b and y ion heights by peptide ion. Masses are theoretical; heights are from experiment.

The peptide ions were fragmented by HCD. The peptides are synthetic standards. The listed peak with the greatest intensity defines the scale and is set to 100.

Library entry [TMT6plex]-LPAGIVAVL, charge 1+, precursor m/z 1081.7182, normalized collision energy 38
peak 231.1703 3 = y2
peak 343.2543 100 = b1
peak 440.3070 8 = b2
peak 511.3441 13 = b3
peak 568.3656 56 = b4
peak 681.4497 50 = b5
peak 739.4713 3 = y8
peak 780.5181 33 = b6
peak 851.5552 26 = b7
peak 950.6236 5 = b8

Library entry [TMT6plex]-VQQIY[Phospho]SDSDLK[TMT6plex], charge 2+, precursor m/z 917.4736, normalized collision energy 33
peak 329.2386 52 = b1
peak 376.2757 57 = y1
peak 457.2972 38 = b2
peak 489.3598 100 = y2
peak 585.3558 34 = b3
peak 604.3867 6 = y3
peak 691.4188 47 = y4
peak 698.4398 25 = b4
peak 753.3580 2 = y10++
peak 806.4457 5 = y5
peak 893.4777 14 = y6
peak 941.4695 8 = b5
peak 1028.5016 2 = b6
peak 1136.5074 14 = y7
peak 1143.5284 24 = b7
peak 1230.5605 2 = b8
peak 1249.5914 8 = y8
peak 1345.5874 28 = b9
peak 1377.6500 1 = y9
peak 1458.6715 7 = b10
peak 1505.7086 2 = y10

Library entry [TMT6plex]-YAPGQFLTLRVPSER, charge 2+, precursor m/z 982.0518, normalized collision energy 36
peak 175.1190 51 = y1
peak 304.1616 2 = y2
peak 393.2336 100 = b1
peak 464.2707 98 = b2
peak 488.2463 29 = y4
peak 561.3234 2 = b3
peak 587.3148 13 = y5
peak 618.3448 4 = b4
peak 688.8980 11 = b10++
peak 738.4323 4 = b11++
peak 746.4034 13 = b5
peak 750.4201 20 = y13++
peak 785.9387 9 = y14++
peak 856.4999 2 = y7
peak 893.4719 9 = b6
peak 894.9959 20 = b14++
peak 1006.5559 7 = b7
peak 1107.6036 4 = b8
peak 1376.7888 2 = b10
peak 1499.8329 4 = y13

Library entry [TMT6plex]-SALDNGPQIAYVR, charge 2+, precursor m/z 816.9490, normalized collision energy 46
peak 175.1190 96 = y1
peak 274.1874 14 = y2
peak 317.2022 88 = b1
peak 388.2393 79 = b2
peak 437.2507 14 = y3
peak 501.3234 46 = b3
peak 508.2878 18 = y4
peak 616.3503 100 = b4
peak 621.3719 9 = y5
peak 730.3933 42 = b5
peak 749.4304 2 = y6
peak 787.4147 79 = b6
peak 846.4832 9 = y7
peak 884.4675 6 = b7
peak 903.5047 13 = y8
peak 1012.5261 16 = b8
peak 1017.5476 29 = y9
peak 1125.6101 2 = b9
peak 1132.5746 4 = y10
peak 1245.6586 1 = y11
peak 1316.6957 1 = y12

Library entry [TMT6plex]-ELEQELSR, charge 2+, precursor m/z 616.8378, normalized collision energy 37
peak 175.1190 87 = y1
peak 262.1510 15 = y2
peak 359.2128 65 = b1
peak 375.2350 51 = y3
peak 472.2969 39 = b2
peak 504.2776 8 = y4
peak 601.3395 82 = b3
peak 632.3362 41 = y5
peak 729.3980 58 = b4
peak 761.3788 18 = y6
peak 858.4406 100 = b5
peak 874.4629 43 = y7
peak 971.5247 21 = b6
peak 1058.5568 21 = b7

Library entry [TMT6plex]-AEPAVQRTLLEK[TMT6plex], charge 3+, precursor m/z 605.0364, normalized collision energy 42
peak 301.2073 43 = b1
peak 376.2757 56 = y1
peak 430.2499 100 = b2
peak 491.2876 12 = b7++
peak 494.8213 4 = y6++
peak 505.3183 52 = y2
peak 527.3027 10 = b3
peak 558.8505 2 = y7++
peak 598.3398 80 = b4
peak 608.3848 2 = y8++
peak 618.4024 46 = y3
peak 654.8955 6 = b10++
peak 692.4297 61 = y10++
peak 697.4082 48 = b5
peak 719.4168 10 = b11++
peak 731.4865 21 = y4
peak 756.9510 11 = y11++
peak 825.4668 10 = b6
peak 832.5341 30 = y5

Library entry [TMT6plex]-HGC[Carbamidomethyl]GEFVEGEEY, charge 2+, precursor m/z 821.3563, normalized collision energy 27
peak 182.0812 11 = y1
peak 311.1237 12 = y2
peak 367.2291 12 = b1
peak 424.2506 4 = b2
peak 440.1664 2 = y3
peak 459.2105 78 = b6++
peak 497.1878 4 = y4
peak 508.7447 33 = b7++
peak 573.2660 50 = b8++
peak 584.2812 8 = b3
peak 601.7767 39 = b9++
peak 626.2304 9 = y5
peak 641.3027 5 = b4
peak 666.2980 58 = b10++
peak 725.2988 4 = y6
peak 730.8193 40 = b11++
peak 770.3453 46 = b5
peak 872.3672 1 = y7
peak 917.4137 78 = b6
peak 1016.4821 100 = b7
peak 1145.5247 68 = b8
peak 1202.5461 22 = b9
peak 1331.5887 35 = b10
peak 1460.6313 4 = b11

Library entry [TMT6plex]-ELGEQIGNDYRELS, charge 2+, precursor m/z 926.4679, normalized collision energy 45
peak 106.0499 2 = y1
peak 219.1339 2 = y2
peak 359.2128 100 = b1
peak 472.2969 31 = b2
peak 504.2776 8 = y4
peak 529.3184 34 = b3
peak 658.3609 51 = b4
peak 667.3409 60 = y5
peak 782.3679 2 = y6
peak 786.4195 41 = b5
peak 899.5035 5 = b6
peak 953.4323 2 = y8
peak 956.5250 4 = b7
peak 1066.5164 2 = y9
peak 1070.5680 2 = b8
peak 1185.5948 5 = b9
peak 1194.5750 1 = y10

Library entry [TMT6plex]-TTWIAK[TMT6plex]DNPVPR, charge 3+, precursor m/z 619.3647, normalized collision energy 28
peak 175.1190 4 = y1
peak 272.1717 7 = y2
peak 331.2179 4 = b1
peak 432.2656 2 = b2
peak 468.2929 5 = y4
peak 527.8140 2 = y7++
peak 580.3656 4 = b6++
peak 582.3358 50 = y5
peak 618.3448 3 = b3
peak 637.8791 100 = b7++
peak 694.9006 19 = b8++
peak 697.3628 2 = y6
peak 712.9142 3 = y10++
peak 731.4290 2 = b4
peak 743.4269 3 = b9++
peak 763.4380 5 = y11++
peak 792.9611 11 = b10++
peak 802.4661 1 = b5
peak 841.4875 3 = b11++

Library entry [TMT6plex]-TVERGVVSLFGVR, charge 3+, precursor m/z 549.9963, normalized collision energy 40
peak 175.1190 100 = y1
peak 274.1874 5 = y2
peak 331.2179 28 = b1
peak 358.2186 24 = b4++
peak 386.7294 8 = b5++
peak 430.2863 28 = b2
peak 436.2636 7 = b6++
peak 478.2773 36 = y4
peak 485.7978 8 = b7++
peak 529.3138 52 = b8++
peak 545.3300 23 = y10++
peak 559.3289 33 = b3
peak 585.8558 54 = b9++
peak 591.3613 25 = y5
peak 609.8513 4 = y11++
peak 659.3855 37 = y12++
peak 678.3933 81 = y6
peak 687.9008 72 = b11++
peak 715.4300 4 = b4
peak 737.4350 28 = b12++
peak 772.4515 1 = b5
peak 777.4617 53 = y7
peak 871.5199 2 = b6
peak 876.5302 13 = y8
peak 933.5516 48 = y9
peak 970.5883 2 = b7
peak 1057.6204 7 = b8
peak 1170.7043 6 = b9
peak 1218.6953 5 = y11
peak 1317.7638 2 = y12
peak 1374.7943 7 = b11

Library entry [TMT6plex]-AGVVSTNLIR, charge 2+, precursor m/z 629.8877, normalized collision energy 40
peak 175.1190 100 = y1
peak 288.2030 12 = y2
peak 301.2073 28 = b1
peak 358.2288 31 = b2
peak 401.2871 8 = y3
peak 457.2972 71 = b3
peak 515.3300 5 = y4
peak 556.3656 51 = b4
peak 616.3777 4 = y5
peak 643.3976 25 = b5
peak 703.4097 16 = y6
peak 744.4453 24 = b6
peak 802.4781 17 = y7
peak 858.4882 67 = b7
peak 901.5466 8 = y8
peak 958.5680 24 = y9
peak 971.5723 13 = b8

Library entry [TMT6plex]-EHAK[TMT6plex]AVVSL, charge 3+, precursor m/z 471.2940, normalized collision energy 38
peak 110.0706 5 = H immonium
peak 132.1019 17 = y1
peak 219.1339 29 = y2
peak 248.6395 41 = b2++
peak 284.1581 29 = b3++
peak 359.2128 15 = b1
peak 462.7870 46 = b4++
peak 496.2717 31 = b2
peak 498.3055 100 = b5++
peak 547.8398 68 = b6++
peak 567.3088 3 = b3
peak 597.3740 14 = b7++
peak 640.8900 3 = b8++